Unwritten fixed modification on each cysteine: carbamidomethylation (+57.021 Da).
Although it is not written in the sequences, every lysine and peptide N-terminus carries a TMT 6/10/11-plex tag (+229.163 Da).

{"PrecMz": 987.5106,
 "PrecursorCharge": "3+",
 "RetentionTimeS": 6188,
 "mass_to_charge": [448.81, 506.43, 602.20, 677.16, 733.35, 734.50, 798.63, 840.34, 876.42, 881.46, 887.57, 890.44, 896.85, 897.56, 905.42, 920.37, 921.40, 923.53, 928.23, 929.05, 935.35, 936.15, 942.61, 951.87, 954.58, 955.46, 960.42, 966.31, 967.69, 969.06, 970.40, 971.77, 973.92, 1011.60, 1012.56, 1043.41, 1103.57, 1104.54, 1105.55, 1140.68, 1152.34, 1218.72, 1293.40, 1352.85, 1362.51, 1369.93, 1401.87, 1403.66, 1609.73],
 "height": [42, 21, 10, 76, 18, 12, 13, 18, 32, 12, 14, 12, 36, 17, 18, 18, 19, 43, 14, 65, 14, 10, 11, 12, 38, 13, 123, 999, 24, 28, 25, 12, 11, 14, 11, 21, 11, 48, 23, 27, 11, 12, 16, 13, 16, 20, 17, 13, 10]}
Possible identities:
- TSQNSELN(deam)NM(ox)QDLVEDYKK, probability 0.90
- TSQNSELNN(deam)M(ox)QDLVEDYKK, probability 0.05
Too few site-determining ions to place the modification firmly.
Modified residues: deamidation on N8 and oxidation on M10
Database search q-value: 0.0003
From protein: Keratin, type II cytoskeletal 2 epidermal (KRT2, P35908)
Residues: 248-266
Species: Homo sapiens
What each peak is (best match): 448.81 y3 2+, 506.43 y4 2+, 677.16 y7 2+, 876.42 b6, 929.05 y11 2+, 966.31 b15-H2O 2+, 1043.41 y13 2+, 1104.54 b8, 1140.68 y5

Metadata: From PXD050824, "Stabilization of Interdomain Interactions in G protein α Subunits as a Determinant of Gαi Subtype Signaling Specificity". This sample is of Homo sapiens origin. Cleaved with trypsin. Instrument and fragmentation method: Orbitrap Fusion, CID. Fragment m/z values are accurate only to about 0.5.